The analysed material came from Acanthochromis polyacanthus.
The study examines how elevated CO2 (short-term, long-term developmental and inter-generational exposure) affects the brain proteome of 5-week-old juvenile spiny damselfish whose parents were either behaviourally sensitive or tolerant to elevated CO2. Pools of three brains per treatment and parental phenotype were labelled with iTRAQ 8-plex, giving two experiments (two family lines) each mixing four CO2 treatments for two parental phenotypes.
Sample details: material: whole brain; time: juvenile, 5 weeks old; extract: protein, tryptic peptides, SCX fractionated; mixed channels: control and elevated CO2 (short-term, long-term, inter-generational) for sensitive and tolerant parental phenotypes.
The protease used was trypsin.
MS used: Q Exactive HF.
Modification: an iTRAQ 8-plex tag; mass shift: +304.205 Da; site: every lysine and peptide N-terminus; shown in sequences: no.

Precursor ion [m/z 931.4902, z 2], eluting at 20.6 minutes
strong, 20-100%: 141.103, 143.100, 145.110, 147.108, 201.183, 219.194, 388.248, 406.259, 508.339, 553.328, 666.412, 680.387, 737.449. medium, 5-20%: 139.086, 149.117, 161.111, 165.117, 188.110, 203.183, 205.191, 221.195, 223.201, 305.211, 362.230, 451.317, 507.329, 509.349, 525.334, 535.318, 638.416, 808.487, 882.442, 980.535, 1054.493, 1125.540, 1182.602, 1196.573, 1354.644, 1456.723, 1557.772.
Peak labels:
m/z 305.21: tag ion
m/z 406.26: b1
m/z 451.32: y1
m/z 508.34: y2
m/z 525.33: a2
m/z 535.32: b2-H2O
m/z 553.33: b2
m/z 638.42: a3
m/z 666.41: b3
m/z 680.39: y4
m/z 737.45: b4
m/z 808.49: b5
m/z 882.44: y6
m/z 980.54: b7
m/z 1054.49: y8
m/z 1125.54: y9
m/z 1182.60: b9
m/z 1196.57: y10
m/z 1354.64: b11
m/z 1456.72: y12
Sequence: TFLAAGDSDGDGK
Confidence in the match: 0.99
Error: -1.1 ppm
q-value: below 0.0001
Neutral mass: 1860.966 Da
Order not fixed by the main ion series: G6-D7, S8-D9, G10-D11